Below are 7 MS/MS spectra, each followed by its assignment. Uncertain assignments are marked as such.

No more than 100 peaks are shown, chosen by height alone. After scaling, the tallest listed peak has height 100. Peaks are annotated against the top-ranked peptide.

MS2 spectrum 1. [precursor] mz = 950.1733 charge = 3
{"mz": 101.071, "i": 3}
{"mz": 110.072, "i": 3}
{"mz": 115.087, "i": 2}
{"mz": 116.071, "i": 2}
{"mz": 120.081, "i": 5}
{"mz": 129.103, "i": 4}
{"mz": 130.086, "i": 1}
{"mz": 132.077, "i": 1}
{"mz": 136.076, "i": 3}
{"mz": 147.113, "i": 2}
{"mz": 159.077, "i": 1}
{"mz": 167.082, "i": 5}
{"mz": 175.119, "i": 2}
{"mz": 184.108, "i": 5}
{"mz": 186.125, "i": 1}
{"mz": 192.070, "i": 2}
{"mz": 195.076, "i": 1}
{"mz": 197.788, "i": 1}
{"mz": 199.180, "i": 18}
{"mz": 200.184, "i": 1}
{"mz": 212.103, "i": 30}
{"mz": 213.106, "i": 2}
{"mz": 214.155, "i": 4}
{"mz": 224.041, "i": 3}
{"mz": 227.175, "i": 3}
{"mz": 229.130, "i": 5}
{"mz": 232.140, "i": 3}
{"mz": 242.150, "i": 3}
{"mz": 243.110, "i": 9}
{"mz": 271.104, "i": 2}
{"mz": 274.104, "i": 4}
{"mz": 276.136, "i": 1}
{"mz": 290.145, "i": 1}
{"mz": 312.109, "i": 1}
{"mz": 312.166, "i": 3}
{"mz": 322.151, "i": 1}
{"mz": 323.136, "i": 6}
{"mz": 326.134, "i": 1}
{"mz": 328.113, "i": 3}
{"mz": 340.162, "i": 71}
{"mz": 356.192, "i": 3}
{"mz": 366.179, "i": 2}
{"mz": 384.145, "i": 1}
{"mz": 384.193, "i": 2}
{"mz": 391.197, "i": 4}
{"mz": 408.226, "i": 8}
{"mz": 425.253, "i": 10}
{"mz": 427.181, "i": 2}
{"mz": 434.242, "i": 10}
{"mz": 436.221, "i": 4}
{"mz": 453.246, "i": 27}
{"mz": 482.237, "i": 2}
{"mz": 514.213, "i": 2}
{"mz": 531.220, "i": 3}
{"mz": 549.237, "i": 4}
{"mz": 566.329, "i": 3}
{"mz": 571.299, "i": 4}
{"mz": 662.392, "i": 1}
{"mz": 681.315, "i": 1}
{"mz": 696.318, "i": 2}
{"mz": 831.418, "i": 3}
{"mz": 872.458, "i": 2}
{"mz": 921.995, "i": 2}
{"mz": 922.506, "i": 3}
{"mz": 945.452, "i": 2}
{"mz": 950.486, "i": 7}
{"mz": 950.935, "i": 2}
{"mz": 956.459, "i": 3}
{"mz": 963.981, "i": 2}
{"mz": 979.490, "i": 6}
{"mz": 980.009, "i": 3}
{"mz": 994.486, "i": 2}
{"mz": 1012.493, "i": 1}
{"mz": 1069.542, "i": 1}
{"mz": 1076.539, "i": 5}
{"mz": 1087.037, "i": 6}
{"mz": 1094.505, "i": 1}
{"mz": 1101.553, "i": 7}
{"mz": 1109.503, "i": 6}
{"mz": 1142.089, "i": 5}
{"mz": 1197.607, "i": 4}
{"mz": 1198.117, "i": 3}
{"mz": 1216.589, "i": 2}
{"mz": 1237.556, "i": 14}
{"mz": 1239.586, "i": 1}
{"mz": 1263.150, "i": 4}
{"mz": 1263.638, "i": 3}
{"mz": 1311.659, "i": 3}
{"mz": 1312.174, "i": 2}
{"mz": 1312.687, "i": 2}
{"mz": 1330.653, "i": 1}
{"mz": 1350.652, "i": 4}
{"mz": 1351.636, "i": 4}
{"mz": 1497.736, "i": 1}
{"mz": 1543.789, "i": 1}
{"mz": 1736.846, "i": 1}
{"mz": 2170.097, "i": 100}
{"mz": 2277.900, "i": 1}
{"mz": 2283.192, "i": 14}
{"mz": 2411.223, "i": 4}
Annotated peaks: [(101.071, "imm(Q)"), (110.072, "imm(H)"), (129.103, "y1-H2O"), (130.086, "y1-NH3"), (136.076, "imm(Y)"), (147.113, "y1"), (199.180, "a2"), (200.184, "a2 iso1"), (227.175, "b2"), (328.113, "internal PDD"), (340.162, "internal PNQ"), (356.192, "internal NQL"), (427.181, "internal PDDV"), (434.242, "y3"), (453.246, "internal LPNQ"), (514.213, "internal PDDVS"), (566.329, "b5"), (571.299, "y4"), (662.392, "b6-NH3"), (831.418, "y6"), (872.458, "y14²⁺"), (921.995, "y15²⁺"), (945.452, "y7"), (979.490, "y16²⁺"), (1076.539, "y18-H2O²⁺"), (1101.553, "y8"), (1142.089, "y19²⁺"), (1197.607, "y20-NH3²⁺"), (1198.117, "y20-NH3²⁺ iso1"), (1216.589, "y9"), (1263.150, "y21²⁺"), (1311.659, "y22²⁺"), (1543.789, "y12"), (2170.097, "y18"), (2283.192, "y19"), (2411.223, "y20")]
Best match: LLPNQLPDDVSITLIDRNPYHC[+71.0371]LK
Confidence: probable, 90%
Precursor neutral mass: 2847.498 Da

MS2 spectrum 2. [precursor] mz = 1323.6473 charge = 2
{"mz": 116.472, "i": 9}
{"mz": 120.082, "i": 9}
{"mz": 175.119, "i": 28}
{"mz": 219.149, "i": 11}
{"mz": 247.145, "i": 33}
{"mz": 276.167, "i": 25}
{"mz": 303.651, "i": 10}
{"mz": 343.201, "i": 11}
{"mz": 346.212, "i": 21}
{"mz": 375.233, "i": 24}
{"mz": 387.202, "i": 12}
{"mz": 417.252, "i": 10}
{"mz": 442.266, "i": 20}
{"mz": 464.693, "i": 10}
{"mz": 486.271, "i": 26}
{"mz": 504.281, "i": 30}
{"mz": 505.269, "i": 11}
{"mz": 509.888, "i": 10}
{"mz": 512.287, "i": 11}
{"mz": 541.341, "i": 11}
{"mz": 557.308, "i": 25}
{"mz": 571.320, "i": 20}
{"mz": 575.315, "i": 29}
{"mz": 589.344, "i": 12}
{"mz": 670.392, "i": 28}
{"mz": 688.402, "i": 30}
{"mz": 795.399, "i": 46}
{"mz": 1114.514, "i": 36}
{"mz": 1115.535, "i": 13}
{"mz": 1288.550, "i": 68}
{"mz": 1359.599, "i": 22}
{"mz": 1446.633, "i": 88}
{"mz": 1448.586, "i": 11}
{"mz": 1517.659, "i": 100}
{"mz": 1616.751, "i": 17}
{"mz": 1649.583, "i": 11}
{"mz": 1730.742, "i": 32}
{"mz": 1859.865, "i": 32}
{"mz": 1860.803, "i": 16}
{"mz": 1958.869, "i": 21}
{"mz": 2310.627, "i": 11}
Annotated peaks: [(120.082, "imm(F)"), (175.119, "y1"), (219.149, "a2"), (247.145, "b2"), (276.167, "y2"), (346.212, "b3"), (375.233, "y3"), (417.252, "b4"), (486.271, "b5-H2O"), (504.281, "b5"), (557.308, "b6-H2O"), (575.315, "b6"), (670.392, "b7-H2O"), (688.402, "b7"), (795.399, "y6"), (1114.514, "y9"), (1115.535, "y20²⁺"), (1288.550, "y10"), (1359.599, "y11"), (1446.633, "y12"), (1517.659, "y13"), (1616.751, "y14"), (1958.869, "y17")]
Best match: FVVASALVENVASAC[+71.0371]GFDQYEVTR
Confidence: probable, 90%
Precursor neutral mass: 2645.280 Da

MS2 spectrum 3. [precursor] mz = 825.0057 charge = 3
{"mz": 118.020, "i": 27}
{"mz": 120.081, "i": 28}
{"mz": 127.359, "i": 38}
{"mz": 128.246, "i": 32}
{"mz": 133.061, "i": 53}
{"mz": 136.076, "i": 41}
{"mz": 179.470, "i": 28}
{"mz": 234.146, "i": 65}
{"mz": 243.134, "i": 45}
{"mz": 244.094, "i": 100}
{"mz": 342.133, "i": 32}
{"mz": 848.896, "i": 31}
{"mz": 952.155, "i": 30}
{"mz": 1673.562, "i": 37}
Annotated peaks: [(136.076, "imm(Y)"), (234.146, "y2"), (244.094, "b2")]
Best match: DQMPDEEMVDYLSHC[+71.0371]M[+15.9949]IDSK
Confidence: outside chance, 30%
Other possibilities: DQMPDEEM[+15.9949]VDYLSHC[+71.0371]MIDSK [outside chance, 20%]; DQM[+15.9949]PDEEMVDYLSHC[+71.0371]MIDSK [outside chance, 10%]
Precursor neutral mass: 2471.995 Da

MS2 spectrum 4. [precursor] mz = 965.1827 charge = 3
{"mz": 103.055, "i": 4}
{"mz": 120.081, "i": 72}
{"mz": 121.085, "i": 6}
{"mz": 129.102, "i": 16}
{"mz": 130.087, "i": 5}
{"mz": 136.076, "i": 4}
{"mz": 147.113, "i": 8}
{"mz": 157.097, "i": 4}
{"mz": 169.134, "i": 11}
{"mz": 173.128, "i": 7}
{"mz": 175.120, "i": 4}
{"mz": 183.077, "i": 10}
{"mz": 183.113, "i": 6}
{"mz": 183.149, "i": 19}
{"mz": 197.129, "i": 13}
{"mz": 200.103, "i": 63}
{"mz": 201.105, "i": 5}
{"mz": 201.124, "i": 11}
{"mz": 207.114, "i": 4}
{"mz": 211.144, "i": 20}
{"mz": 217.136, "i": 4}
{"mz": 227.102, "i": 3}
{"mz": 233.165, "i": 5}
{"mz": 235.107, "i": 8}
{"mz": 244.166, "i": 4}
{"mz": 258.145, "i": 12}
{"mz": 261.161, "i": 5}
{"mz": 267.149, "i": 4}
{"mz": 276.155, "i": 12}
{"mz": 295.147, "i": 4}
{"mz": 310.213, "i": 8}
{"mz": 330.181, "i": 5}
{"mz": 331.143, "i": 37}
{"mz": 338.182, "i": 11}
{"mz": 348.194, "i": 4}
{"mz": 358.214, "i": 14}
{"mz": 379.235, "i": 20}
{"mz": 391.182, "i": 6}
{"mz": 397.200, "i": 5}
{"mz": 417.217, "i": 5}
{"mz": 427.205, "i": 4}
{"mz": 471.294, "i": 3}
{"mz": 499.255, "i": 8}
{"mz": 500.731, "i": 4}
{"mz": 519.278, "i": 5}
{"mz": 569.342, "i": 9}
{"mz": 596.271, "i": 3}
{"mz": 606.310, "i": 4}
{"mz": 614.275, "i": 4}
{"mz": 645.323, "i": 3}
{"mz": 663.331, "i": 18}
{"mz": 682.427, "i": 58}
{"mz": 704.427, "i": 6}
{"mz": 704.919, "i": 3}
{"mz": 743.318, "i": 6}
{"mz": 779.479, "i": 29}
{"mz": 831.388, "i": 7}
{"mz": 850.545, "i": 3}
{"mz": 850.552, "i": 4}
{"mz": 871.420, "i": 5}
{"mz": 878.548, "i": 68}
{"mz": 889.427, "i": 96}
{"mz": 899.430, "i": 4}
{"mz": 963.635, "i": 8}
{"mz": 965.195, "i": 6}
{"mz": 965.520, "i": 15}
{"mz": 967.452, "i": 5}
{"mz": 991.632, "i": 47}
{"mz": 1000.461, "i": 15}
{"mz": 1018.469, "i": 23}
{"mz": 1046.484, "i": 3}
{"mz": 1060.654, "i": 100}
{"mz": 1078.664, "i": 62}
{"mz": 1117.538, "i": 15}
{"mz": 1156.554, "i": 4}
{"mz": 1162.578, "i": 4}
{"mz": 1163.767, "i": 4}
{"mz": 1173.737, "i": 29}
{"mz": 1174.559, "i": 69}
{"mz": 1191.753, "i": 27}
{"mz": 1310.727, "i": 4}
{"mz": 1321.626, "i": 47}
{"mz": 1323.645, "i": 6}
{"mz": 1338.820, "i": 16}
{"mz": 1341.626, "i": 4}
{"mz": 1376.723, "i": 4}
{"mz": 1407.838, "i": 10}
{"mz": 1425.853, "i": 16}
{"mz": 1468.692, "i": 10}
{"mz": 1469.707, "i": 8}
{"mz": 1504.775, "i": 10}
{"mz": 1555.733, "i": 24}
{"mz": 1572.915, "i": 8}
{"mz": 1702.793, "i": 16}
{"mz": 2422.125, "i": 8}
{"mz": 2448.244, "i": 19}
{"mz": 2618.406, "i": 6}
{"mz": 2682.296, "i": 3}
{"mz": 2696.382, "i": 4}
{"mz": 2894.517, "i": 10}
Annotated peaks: [(120.081, "imm(F)"), (121.085, "imm(F) iso1"), (129.102, "y1-H2O"), (130.087, "y1-NH3"), (147.113, "y1"), (157.097, "internal GV"), (169.134, "internal PV-CO"), (173.128, "internal IS-CO"), (183.113, "internal IS-H2O"), (183.149, "internal LP-CO"), (197.129, "internal PV"), (201.124, "internal IS"), (207.114, "internal FS-CO"), (211.144, "internal LP"), (227.102, "internal EP"), (233.165, "internal LF-CO"), (235.107, "internal FS"), (258.145, "y2-H2O"), (261.161, "internal LF"), (276.155, "y2"), (295.147, "y5-NH3²⁺"), (310.213, "internal LPV"), (330.181, "internal SLF-H2O"), (348.194, "internal SLF"), (391.182, "y3"), (499.255, "internal PEGSK"), (500.731, "y9-H2O²⁺"), (519.278, "y4"), (569.342, "b5"), (606.310, "y5"), (614.275, "internal PEGSKD"), (645.323, "y6-H2O"), (663.331, "y6"), (682.427, "b6"), (704.427, "b13-H2O²⁺"), (704.919, "b13-NH3²⁺"), (779.479, "b7"), (850.552, "a8"), (871.420, "y8-H2O"), (878.548, "b8"), (889.427, "y8"), (963.635, "a9"), (991.632, "b9"), (1000.461, "y9-H2O"), (1018.469, "y9"), (1060.654, "b10-H2O"), (1078.664, "b10"), (1117.538, "y10"), (1156.554, "y11-H2O"), (1173.737, "b11-H2O"), (1174.559, "y11"), (1191.753, "b11"), (1321.626, "y12"), (1338.820, "b12"), (1407.838, "b13-H2O"), (1425.853, "b13"), (1468.692, "y13"), (1469.707, "y13 iso1"), (1555.733, "y14"), (1572.915, "b14"), (1702.793, "y15"), (2618.406, "b24")]
Best match: LRGEILPVISLFSFFGVEPEGSKDEK
Confidence: secure, 99%
Mods: none
Formula: C134H209N31O40
Backbone bonds with an ion: 20 of 25
Precursor neutral mass: 2892.526 Da
Order taken from the database: L1-I5, P19-E20

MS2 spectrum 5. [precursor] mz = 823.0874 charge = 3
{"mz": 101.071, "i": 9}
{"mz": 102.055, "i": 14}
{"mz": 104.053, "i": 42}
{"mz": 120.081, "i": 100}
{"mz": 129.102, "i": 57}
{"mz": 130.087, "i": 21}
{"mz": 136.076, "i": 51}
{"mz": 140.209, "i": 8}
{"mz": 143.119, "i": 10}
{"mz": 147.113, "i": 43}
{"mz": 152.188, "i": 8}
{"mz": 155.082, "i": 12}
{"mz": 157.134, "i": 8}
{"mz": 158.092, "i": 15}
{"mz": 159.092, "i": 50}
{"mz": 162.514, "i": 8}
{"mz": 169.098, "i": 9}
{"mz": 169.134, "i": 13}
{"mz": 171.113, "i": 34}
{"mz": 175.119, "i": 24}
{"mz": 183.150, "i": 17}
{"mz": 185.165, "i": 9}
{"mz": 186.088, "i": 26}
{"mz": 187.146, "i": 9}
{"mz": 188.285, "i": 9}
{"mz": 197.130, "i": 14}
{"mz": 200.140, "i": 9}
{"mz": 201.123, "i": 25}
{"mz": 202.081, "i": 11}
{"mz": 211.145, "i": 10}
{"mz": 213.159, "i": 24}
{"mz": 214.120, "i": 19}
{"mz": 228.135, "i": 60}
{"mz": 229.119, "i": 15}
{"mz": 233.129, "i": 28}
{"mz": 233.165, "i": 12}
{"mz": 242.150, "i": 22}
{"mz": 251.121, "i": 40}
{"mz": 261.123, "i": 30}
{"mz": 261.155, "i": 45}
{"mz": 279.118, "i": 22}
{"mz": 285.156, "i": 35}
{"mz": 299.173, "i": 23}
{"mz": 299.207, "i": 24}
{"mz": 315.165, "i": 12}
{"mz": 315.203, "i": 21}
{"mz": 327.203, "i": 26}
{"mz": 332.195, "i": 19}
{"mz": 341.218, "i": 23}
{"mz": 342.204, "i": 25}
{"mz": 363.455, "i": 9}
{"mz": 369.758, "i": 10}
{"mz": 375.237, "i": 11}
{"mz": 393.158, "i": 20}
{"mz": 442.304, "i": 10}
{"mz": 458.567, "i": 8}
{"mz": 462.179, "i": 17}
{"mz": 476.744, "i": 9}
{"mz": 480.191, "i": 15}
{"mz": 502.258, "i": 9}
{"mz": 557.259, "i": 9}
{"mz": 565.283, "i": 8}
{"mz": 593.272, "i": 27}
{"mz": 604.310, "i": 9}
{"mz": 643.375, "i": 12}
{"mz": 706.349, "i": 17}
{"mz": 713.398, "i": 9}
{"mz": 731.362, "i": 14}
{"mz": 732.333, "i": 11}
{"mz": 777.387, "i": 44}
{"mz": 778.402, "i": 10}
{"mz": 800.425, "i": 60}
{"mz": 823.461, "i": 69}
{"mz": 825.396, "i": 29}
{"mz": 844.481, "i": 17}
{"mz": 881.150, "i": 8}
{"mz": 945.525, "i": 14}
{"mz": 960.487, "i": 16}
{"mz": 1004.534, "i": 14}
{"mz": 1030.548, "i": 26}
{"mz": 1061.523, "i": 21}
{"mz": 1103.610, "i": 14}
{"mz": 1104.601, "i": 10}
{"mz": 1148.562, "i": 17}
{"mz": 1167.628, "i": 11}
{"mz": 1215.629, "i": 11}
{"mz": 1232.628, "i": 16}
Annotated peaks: [(104.053, "imm(M)"), (120.081, "imm(F)"), (129.102, "y1-H2O"), (130.087, "y1-NH3"), (147.113, "y1"), (228.135, "internal GLG"), (251.121, "a2"), (261.155, "y2"), (279.118, "b2"), (299.173, "internal NIA"), (315.165, "y3-NH3"), (327.203, "internal GVIG"), (332.195, "y3"), (341.218, "internal IGLG"), (393.158, "b3"), (462.179, "b4-H2O"), (480.191, "b4"), (565.283, "a5"), (593.272, "b5"), (706.349, "y6"), (713.398, "y7-CH4SO"), (731.362, "b7-H2O"), (732.333, "b7-NH3"), (777.387, "y7"), (1004.534, "y9"), (1148.562, "y11")]
Best match: MFNSIGVIGLGVMGSNIALNM[Oxidation]ANK
Confidence: probable, 90%
Mods: oxidation on M21
Formula: C106H179N29O32S3
Backbone bonds with an ion: 11 of 23
Precursor neutral mass: 2466.240 Da
Order taken from the database: M1-F2, G6-M13, G14-S15, N16-I17, L19-M21

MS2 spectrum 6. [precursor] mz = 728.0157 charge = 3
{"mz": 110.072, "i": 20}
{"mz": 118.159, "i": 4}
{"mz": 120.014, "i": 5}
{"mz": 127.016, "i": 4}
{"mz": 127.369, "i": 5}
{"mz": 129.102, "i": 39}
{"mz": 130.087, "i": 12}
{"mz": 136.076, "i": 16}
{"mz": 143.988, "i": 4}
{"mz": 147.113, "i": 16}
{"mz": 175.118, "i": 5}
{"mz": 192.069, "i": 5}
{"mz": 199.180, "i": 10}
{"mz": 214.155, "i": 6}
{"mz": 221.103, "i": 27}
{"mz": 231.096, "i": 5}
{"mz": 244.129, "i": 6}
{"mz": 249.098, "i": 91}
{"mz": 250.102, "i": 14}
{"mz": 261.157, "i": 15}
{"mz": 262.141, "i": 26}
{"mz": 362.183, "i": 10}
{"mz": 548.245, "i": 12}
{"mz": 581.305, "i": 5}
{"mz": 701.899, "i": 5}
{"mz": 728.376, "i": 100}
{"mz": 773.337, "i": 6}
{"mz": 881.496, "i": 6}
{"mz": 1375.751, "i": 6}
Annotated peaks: [(110.072, "imm(H)"), (129.102, "y1-H2O"), (130.087, "y1-NH3"), (147.113, "y1"), (221.103, "a2"), (244.129, "y2-NH3"), (249.098, "b2"), (250.102, "b2 iso1"), (261.157, "y2"), (362.183, "b3"), (548.245, "b5"), (881.496, "y7")]
Best match: [Gln->pyro-Glu]-QHIGEMIEENHHLQLENK
Confidence: probable, 90%
Mods: cyclisation to pyroglutamate on the N-terminus
Formula: C93H144N28O31S
Backbone bonds with an ion: 6 of 17
Precursor neutral mass: 2181.025 Da
Order taken from the database: Q1-H2, G4-E5, M6-H11, H12-E16

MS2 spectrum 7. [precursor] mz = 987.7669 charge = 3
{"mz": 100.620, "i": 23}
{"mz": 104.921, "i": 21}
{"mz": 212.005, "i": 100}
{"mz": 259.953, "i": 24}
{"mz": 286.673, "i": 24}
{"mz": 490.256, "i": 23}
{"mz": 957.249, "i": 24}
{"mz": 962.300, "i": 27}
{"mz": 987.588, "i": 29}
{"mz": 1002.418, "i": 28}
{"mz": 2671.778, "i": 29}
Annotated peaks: [(490.256, "y4")]
Best match: C[+71.0371]GGVQHTGDNLTGDGAGDDEQIM[+15.9949]IDLDK
Confidence: uncertain, 60%
Precursor neutral mass: 2960.279 Da

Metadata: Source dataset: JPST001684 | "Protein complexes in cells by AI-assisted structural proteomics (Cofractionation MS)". Sample species: Bacillus subtilis subsp. subtilis str. 168. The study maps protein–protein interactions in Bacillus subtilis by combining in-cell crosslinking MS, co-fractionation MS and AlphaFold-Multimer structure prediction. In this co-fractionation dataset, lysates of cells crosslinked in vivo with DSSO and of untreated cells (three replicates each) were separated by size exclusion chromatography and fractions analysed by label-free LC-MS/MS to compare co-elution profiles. Enzyme used for proteolysis: trypsin. The mass spectrometer used for acquisition was Q Exactive.